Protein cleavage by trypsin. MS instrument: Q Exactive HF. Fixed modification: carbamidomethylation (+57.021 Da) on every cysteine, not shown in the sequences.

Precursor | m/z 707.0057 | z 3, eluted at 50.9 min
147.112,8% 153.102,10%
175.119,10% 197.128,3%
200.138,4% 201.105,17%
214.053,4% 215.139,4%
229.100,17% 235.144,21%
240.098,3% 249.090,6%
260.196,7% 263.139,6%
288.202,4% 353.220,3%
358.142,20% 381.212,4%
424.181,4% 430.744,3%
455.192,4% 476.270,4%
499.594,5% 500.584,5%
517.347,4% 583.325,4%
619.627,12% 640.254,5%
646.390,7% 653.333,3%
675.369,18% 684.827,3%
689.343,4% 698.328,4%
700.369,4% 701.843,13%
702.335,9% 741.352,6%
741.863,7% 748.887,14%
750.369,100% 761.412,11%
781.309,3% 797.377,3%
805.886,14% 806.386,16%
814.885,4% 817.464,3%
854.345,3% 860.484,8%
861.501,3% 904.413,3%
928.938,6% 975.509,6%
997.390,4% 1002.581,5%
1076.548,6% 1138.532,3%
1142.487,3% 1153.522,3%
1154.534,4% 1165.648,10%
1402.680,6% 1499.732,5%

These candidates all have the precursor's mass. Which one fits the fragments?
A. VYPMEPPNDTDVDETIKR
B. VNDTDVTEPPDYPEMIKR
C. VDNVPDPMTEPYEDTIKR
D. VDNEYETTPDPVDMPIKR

Answer: A
Matched b and y ions by option: 16 for A, 1 for B, 4 for C and 1 for D.

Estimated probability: 99%
Fragment annotation:
- y(1), 175.119
- y(4), 517.347
- y(5), 646.390
- y(6), 761.412
- y(6)++, 381.212
- y(7), 860.484
- y(7)++, 430.744
- y(8), 975.509
- y(9), 1076.548
- y(12), 1402.680
- y(12)++, 701.843
- y(13), 1499.732
- y(13)++, 750.369
- y(14)++, 814.885
- y(16)++, 928.938
- y(16)+++, 619.627
- b(2), 263.139
- y(3)-NH3++, 200.138
- y(13)-NH3++, 741.863
- y(14)-H2O++, 805.886
- y(14)-NH3++, 806.386
- a(2), 235.144
- int. TI-H2O, 197.128
- int. PM-CO, 201.105
- int. TI, 215.139
- int. PM, 229.100
- int. PME, 358.142
- int. PPND, 424.181
- int. PMEP, 455.192
- int. PPNDTD, 640.254